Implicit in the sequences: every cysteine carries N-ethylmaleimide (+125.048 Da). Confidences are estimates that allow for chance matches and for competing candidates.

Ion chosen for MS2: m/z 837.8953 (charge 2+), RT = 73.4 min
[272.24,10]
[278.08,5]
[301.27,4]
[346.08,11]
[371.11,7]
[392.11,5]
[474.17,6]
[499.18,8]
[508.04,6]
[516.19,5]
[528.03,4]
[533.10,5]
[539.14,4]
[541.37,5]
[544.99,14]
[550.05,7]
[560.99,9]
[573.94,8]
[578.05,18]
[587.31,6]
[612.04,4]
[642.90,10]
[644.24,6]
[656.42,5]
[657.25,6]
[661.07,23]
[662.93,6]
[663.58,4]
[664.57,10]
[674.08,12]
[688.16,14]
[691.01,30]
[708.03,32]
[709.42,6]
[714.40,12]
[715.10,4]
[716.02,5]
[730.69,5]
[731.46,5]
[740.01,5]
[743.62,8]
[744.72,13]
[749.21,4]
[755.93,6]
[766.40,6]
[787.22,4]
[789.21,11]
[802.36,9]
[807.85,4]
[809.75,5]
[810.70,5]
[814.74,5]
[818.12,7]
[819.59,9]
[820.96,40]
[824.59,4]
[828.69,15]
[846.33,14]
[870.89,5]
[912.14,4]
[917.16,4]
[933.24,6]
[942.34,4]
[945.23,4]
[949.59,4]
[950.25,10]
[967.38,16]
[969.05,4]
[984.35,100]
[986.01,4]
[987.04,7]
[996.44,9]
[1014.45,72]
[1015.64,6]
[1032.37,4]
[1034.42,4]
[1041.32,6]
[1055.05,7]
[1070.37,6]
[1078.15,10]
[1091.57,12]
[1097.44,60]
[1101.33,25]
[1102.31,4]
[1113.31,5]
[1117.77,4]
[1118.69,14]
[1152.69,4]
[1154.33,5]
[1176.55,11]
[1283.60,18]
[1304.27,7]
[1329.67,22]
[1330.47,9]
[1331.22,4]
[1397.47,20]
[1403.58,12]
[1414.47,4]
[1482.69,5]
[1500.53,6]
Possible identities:
- DMVCSPAGTTIEAVR - very strong
Formula: C69H115N19O25S2; Calculated monoisotopic mass: 1673.7753 Da; Bonds covered: 9 of 14; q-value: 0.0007; Measured neutral mass: 1673.776 Da; Order not fixed by the main ion series: D1-V3, P6-A7, E12-V14
Fragment ions: 474.17 is y4 | 587.31 is y5 +I | 688.16 is y6 +T | 789.21 is y7 +T | 846.33 is y8 +G | 1014.45 is y10 +PA | 1101.33 is y11 +S | 1329.67 is y12 +C | 346.08 is b3 +DMV | 573.94 is b4 +C | 661.07 is b5 +S | 1500.53 is b14 | 996.44 is y10-H2O | 642.90 is b5-H2O | 740.01 is b6-H2O | 1070.37 is b10-H2O | 828.69 is p-H2O 2+ | 1015.64 is y10 M+1 | 1102.31 is y11 M+1

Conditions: The enzyme used for digestion was trypsin. The measurements used Orbitrap Fusion Lumos as the mass spectrometer and CID for fragmentation. Fragment m/z values are accurate only to about 0.5.